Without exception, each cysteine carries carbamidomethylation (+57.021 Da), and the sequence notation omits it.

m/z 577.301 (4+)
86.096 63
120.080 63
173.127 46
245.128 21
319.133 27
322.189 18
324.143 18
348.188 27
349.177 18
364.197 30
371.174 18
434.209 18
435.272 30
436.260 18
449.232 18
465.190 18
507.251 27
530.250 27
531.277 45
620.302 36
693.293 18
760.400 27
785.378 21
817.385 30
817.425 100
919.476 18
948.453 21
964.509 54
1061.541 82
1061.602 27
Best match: SIFWELQDIIPFGNNPIFR [strong, 90%]
Mods: none | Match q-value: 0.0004 | From protein: Delta(24)-sterol reductase (DHCR24, Q15392) | Organism: Homo sapiens
Peak identities: {"imm. L/I": 86.096, "imm. F": 120.080, "a2": 173.127, "PF internal": 245.128, "y2": 322.189, "b3": 348.188, "y3": 435.272, "y9^2": 531.277, "y6": 760.400, "y7": 817.425, "y8": 964.509, "y9": 1061.541}

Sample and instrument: In terms of species, the sample is from Homo sapiens. enzyme=trypsin. Spectrometer: TripleTOF 5600.